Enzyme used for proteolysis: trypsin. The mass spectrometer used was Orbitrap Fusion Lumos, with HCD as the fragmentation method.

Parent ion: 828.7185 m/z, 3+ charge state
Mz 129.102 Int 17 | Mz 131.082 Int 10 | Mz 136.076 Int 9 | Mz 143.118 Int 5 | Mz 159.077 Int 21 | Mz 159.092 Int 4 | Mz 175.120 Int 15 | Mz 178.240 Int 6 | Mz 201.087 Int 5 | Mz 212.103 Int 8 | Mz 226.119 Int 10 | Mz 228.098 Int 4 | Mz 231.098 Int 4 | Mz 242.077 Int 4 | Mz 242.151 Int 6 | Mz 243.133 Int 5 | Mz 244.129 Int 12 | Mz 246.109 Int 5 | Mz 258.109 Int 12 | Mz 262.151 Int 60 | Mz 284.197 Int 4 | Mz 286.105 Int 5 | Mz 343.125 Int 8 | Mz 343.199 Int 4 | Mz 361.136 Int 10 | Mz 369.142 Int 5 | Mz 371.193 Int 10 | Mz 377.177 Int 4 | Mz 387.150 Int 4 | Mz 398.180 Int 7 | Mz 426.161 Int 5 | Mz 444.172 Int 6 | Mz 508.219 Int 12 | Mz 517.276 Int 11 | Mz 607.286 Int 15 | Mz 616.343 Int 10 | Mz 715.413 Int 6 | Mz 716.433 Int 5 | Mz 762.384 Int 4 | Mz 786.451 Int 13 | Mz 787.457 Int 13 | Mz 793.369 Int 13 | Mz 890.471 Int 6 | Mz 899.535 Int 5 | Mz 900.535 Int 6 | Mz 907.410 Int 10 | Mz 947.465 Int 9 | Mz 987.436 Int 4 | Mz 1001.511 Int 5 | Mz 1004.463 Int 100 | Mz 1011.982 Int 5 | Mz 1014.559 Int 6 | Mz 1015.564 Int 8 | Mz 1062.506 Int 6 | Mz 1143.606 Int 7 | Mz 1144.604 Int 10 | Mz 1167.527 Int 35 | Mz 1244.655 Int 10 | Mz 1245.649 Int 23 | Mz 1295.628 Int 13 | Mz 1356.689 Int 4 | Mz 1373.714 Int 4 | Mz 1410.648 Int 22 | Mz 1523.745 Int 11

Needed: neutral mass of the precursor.
2483.134 Da, where the mass equals 3 times (m/z − 1.00728).

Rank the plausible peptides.
TGSDTEGAELIDKYPNWVMDSR (99%)

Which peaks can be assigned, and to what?
y8 at 1004.463; y2 at 262.151; y9 at 1167.527; y11 at 1410.648; b2 at 159.077; y1 at 175.120; y5 at 607.286; y10 at 1295.628; y6 at 793.369; int DK at 244.129; int EGA at 258.109; y4 at 508.219; y12 at 1523.745; b4 at 361.136; int GAEL at 371.193; y7 at 907.410; a2 at 131.082; imm(Y) at 136.076; y16(2+) at 947.465; b4-18 at 343.125; int PN at 212.103; int PNW at 398.180; b5-18 at 444.172; y18(2+) at 1062.506; b3 at 246.109; y17(2+) at 1011.982; int EL at 243.133; int AE at 201.087; y3 at 377.177; int EGAE at 387.150; y8-17 at 987.436; imm(W) at 159.092; b3-18 at 228.098; int TE at 231.098